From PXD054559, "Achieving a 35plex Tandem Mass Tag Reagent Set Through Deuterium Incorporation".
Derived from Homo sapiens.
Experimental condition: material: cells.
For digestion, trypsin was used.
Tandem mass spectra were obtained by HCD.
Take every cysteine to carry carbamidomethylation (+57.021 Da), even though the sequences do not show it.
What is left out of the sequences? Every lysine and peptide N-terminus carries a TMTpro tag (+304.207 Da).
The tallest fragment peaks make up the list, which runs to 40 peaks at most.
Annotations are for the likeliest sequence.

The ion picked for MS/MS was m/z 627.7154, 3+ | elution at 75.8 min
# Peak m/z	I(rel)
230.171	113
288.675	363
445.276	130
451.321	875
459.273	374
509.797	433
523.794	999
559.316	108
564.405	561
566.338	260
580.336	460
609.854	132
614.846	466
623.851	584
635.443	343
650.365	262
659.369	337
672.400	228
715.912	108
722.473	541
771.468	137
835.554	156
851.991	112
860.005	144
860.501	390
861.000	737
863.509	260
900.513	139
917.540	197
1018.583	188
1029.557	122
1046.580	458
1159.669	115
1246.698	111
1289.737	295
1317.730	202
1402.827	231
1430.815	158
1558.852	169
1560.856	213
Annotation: y1 (451.32), y2 (564.41), y3 (635.44), y4 (722.47), y5 (835.55), b2²⁺ (288.68), b5 (917.54), b5²⁺ (459.27), b6 (1046.58), b6²⁺ (523.79), b7 (1159.67), b7²⁺ (580.34), b8 (1246.70), b8²⁺ (623.85), b9 (1317.73), b9²⁺ (659.37), b10 (1430.82), b10²⁺ (715.91), b2-NH3 (559.32), b3-NH3 (672.40), b4-NH3 (771.47), b5-NH3 (900.51), b6-NH3 (1029.56), b8-H2O²⁺ (614.85), b9-H2O²⁺ (650.37), a6 (1018.58), a9 (1289.74), a10 (1402.83)
ID: RDIVEELSALK
ID confidence: 0.99
Elemental formula: C71[13C]14H147N17[15N]4O25
Theoretical neutral mass: 1880.1228 Da
Error: +0.8 ppm
Source protein: Proliferation marker protein Ki-67 (MKI67, P46013)
Species: Homo sapiens
Neutral mass: 1880.124 Da